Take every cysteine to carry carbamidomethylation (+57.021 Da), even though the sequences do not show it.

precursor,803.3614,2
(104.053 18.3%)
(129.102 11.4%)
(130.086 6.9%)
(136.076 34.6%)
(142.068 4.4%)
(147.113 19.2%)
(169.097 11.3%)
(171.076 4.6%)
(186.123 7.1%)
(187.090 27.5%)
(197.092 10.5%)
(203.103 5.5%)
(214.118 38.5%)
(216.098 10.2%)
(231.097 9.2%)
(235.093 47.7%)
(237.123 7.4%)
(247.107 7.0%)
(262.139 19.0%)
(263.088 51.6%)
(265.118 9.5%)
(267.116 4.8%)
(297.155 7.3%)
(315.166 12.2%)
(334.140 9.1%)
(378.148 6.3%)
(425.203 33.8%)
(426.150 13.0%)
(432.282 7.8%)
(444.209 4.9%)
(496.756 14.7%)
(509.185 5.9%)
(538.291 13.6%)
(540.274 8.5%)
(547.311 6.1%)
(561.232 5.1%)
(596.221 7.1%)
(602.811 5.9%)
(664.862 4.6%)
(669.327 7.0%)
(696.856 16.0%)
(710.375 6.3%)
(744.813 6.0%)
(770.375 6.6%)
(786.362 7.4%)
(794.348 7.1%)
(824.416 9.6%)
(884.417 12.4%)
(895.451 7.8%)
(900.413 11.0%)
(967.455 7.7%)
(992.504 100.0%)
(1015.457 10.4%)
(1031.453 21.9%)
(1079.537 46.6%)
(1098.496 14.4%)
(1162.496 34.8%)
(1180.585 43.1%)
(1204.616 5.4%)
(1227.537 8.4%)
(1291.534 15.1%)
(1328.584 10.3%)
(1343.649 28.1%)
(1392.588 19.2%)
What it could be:
* MMYTSPANYDATLK | high, 90%
Chemical formula: C70H108N16O23S2; Monoisotopic mass: 1604.7215 Da; Mass error: -8.2 ppm; Explained intensity: 54%; Bond coverage: 10 of 13; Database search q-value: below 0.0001; Residues whose order the peaks leave open: A11-L13
Fragment assignments:
m/z 104.053: imm. M
m/z 129.102: y_1-H2O+
m/z 130.086: y_1-NH3+
m/z 136.076: imm. Y
m/z 147.113: y_1+
m/z 169.097: internal PA
m/z 235.093: a_2+
m/z 237.123: internal YT-CO
m/z 247.107: internal YT-H2O
m/z 263.088: b_2+
m/z 265.118: internal YT
m/z 426.150: b_3+
m/z 432.282: y_4+
m/z 496.756: y_9++
m/z 509.185: b_4-H2O+
m/z 540.274: y_10++
m/z 547.311: y_5+
m/z 561.232: internal PANYD
m/z 596.221: b_5-H2O+
m/z 710.375: y_6+
m/z 824.416: y_7+
m/z 895.451: y_8+
m/z 992.504: y_9+
m/z 1079.537: y_10+
m/z 1180.585: y_11+
m/z 1343.649: y_12+
Likely interfering peptide: VNTEMM[Oxidation]NTMIYDK, charge 2, m/z 803.35; its peaks: b_2+ 214.118, y_2+ 262.139, b_3+ 315.166, y_3+ 425.203, b_4+ 444.209, y_4+ 538.291, y_5+ 669.327, y_6+ 770.375, y_7+ 884.417, y_8+ 1031.453, y_9+ 1162.496, y_10+ 1291.534, y_11+ 1392.588

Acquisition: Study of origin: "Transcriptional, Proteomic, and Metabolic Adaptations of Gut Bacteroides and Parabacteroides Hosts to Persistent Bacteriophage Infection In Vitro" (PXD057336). Protease: trypsin. The instrument in this experiment was Orbitrap Exploris 480; ions were fragmented by HCD.